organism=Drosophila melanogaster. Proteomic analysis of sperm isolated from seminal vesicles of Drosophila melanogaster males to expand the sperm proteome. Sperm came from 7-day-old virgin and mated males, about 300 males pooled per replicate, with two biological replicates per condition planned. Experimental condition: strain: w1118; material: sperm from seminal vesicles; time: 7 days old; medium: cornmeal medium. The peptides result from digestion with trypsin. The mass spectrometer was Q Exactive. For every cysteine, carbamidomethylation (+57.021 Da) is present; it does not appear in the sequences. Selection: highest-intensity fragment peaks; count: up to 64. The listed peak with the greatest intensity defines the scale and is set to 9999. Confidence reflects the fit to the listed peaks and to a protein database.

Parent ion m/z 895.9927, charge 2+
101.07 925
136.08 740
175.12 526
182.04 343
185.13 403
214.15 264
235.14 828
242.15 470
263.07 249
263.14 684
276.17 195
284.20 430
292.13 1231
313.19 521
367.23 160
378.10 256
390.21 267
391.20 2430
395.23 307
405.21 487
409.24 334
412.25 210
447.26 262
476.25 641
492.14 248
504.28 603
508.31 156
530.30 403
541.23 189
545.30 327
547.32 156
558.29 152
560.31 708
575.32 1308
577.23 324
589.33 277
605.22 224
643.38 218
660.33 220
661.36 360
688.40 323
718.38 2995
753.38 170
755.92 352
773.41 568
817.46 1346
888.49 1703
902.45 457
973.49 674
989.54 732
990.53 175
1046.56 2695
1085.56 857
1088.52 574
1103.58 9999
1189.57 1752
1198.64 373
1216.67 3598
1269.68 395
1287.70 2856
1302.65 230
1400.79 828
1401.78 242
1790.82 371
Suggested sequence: VYQLALGGTAVGTGLNTR, very high, 99%
Modified residues: none | Formula: C78H131N23O25 | Monoisotopic mass: 1789.9686 Da | Precursor mass error: +1.2 ppm | Share of listed intensity explained: 80% | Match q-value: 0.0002 | From protein: fumarate hydratase (Fum3, Q9VTI5) | Residues whose order the peaks leave open: V1-Y2, G14-L15
Peak annotations:
101.07 925 [immonium Q]
136.08 740 [immonium Y]
175.12 526 [y1]
182.04 343 [n/a]
185.13 403 [int. LA]
214.15 264 [int. QL-CO]
235.14 828 [a2]
242.15 470 [int. QL]
263.07 249 [n/a]
263.14 684 [b2]
276.17 195 [y2]
284.20 430 [n/a]
292.13 1231 [int. YQ]
313.19 521 [int. QLA]
367.23 160 [n/a]
378.10 256 [n/a]
390.21 267 [y3]
391.20 2430 [b3]
395.23 307 [n/a]
405.21 487 [int. YQL]
409.24 334 [n/a]
412.25 210 [n/a]
447.26 262 [n/a]
476.25 641 [int. YQLA]
492.14 248 [n/a]
504.28 603 [b4]
508.31 156 [n/a]
530.30 403 [n/a]
541.23 189 [n/a]
545.30 327 [n/a]
547.32 156 [a5]
558.29 152 [b5-NH3]
560.31 708 [y5]
575.32 1308 [b5]
577.23 324 [n/a]
589.33 277 [n/a]
605.22 224 [n/a]
643.38 218 [n/a]
660.33 220 [n/a]
661.36 360 [y6]
688.40 323 [b6]
718.38 2995 [y7]
753.38 170 [n/a]
755.92 352 [y16-H2O^2]
773.41 568 [n/a]
817.46 1346 [y8]
888.49 1703 [y9]
902.45 457 [n/a]
973.49 674 [n/a]
989.54 732 [y10]
990.53 175 [n/a]
1046.56 2695 [y11]
1085.56 857 [y12-H2O]
1088.52 574 [n/a]
1103.58 9999 [y12]
1189.57 1752 [n/a]
1198.64 373 [n/a]
1216.67 3598 [y13]
1269.68 395 [y14-H2O]
1287.70 2856 [y14]
1302.65 230 [n/a]
1400.79 828 [y15]
1401.78 242 [b15]
1790.82 371 [n/a]